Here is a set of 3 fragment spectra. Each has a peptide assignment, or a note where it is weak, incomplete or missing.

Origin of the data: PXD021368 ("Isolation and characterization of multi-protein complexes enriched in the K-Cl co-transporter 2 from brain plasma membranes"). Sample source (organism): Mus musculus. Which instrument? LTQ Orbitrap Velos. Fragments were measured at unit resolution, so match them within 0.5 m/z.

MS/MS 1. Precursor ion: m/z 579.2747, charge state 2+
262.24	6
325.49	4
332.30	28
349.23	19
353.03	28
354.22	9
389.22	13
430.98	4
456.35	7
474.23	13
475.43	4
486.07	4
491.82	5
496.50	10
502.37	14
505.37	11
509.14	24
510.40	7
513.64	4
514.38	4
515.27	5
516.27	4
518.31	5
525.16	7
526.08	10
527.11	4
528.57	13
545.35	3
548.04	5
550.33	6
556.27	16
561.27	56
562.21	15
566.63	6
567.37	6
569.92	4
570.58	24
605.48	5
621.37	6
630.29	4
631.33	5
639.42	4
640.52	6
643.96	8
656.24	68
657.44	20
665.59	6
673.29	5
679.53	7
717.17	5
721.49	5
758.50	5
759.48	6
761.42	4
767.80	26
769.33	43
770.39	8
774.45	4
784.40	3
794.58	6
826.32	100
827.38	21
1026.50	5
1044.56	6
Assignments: y2 at 262.24; y5 at 656.24; y6 at 769.33; y8 at 1026.50; b6-H3PO4 at 640.52; y5 13C at 657.44; y6 13C at 770.39
Assignment: EKELT[Phospho]GRDK picked at isotope +2 99%
Order not fixed by the main ion series: K2-E3, T5-R7, D8-K9

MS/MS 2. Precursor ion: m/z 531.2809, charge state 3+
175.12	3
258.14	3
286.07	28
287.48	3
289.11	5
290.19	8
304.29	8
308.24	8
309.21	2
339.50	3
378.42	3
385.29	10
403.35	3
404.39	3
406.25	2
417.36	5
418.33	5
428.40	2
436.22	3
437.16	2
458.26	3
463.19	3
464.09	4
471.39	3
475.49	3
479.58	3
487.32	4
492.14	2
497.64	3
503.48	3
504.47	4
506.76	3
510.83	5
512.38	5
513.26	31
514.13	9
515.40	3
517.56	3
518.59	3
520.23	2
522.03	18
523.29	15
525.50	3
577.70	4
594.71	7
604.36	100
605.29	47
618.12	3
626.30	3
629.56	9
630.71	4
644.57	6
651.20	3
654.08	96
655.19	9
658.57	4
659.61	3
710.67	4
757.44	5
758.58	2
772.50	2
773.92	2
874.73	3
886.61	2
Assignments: none
Assignment: no confident match

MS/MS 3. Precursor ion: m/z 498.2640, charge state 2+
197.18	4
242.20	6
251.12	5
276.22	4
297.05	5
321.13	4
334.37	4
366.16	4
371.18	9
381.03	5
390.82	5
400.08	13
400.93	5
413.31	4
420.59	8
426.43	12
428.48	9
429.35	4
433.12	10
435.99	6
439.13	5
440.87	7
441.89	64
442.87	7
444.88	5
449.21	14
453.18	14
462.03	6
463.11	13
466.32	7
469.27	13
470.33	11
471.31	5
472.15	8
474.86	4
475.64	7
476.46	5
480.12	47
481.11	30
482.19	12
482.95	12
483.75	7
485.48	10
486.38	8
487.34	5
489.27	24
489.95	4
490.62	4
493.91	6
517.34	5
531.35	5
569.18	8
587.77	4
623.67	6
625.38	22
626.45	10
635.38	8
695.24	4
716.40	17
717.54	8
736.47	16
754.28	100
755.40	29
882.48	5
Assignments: y2 at 276.22; y3 at 439.13; y4 at 625.38; y5 at 754.28; y6 at 882.48; y6++ at 441.89; b2 at 242.20; b3 at 371.18; p-H2O++ at 489.27; y4 13C at 626.45; y5 13C at 755.40
Assignment: IKEWYEK 70%